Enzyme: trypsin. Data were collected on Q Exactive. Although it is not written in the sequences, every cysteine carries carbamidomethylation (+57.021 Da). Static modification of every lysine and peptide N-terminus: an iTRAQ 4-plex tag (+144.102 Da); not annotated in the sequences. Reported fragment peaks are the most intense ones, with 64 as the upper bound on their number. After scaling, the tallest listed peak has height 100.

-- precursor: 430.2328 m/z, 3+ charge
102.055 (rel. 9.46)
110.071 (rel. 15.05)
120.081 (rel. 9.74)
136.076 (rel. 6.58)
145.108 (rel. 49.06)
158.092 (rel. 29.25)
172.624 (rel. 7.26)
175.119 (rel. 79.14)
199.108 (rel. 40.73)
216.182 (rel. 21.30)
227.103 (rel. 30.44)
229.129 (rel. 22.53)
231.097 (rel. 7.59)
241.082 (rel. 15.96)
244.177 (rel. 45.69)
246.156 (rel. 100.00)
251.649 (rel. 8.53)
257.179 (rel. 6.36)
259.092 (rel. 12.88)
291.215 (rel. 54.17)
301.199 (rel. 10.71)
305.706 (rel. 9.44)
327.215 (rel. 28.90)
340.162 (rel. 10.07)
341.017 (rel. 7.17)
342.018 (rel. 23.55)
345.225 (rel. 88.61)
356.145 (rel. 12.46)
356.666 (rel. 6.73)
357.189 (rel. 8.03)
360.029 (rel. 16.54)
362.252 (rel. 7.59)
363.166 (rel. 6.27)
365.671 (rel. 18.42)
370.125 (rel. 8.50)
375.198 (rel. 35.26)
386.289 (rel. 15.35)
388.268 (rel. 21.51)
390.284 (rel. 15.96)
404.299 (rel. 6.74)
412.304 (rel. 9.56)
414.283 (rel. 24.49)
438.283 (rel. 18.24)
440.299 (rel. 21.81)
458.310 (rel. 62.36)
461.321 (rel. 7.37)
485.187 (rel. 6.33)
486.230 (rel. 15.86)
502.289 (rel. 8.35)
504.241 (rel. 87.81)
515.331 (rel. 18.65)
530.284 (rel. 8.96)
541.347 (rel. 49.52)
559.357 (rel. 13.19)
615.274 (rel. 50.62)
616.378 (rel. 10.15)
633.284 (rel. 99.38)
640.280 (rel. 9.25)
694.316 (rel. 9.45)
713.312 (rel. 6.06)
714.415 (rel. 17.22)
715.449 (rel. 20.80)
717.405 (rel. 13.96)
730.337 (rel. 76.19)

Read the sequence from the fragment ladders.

The precursor has m/z 430.2328 and charge 3+, which gives a neutral mass of 1287.677 Da.

With water plus a proton (19.018) as the starting point, the y ladder from the C-terminus reads:
y1 175.119: +156.101 = R
y2 246.156: +71.037 = A
y3 375.198: +129.042 = E
y4 504.241: +129.043 = E
y5 633.284: +129.043 = E
y6 730.337: +97.053 = P
Taking the last y ion from MH+ leaves 558.35 = an open gap

b ladder from the N-terminus, baseline proton = 1.007:
b1 244.177: +243.170 = V with the terminal +144.10
b2 345.225: +101.048 = T
b3 458.310: +113.085 = L/I
b4 559.357: +101.047 = T

This spectrum was matched to VTLTPEEEAR, which has a computed mass of 1287.679 Da. These steps cannot tell L from I.

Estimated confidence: 0.99
Explained peaks:
y1 +R	175.119
y2 +A	246.156
y3 +E	375.198
y4 +E	504.241
y5 +E	633.284
y6 +P	730.337
y6^2	365.671
b1 +V	244.177
b2 +T	345.225
b3 +L	458.310
b4 +T	559.357
y1-17	158.092
y2-17	229.129
y3-18	357.189
y4-18	486.230
y5-18	615.274
y6-17	713.312
y6-18^2	356.666
b2-18	327.215
b3-18	440.299
b4-18	541.347
a1	216.182
int TP	199.108
int PE	227.103
int EE-28	231.097
int EE-18	241.082
int EE	259.092
int PEE	356.145
int PEEE	485.187
immonium E	102.055
intact tag	145.108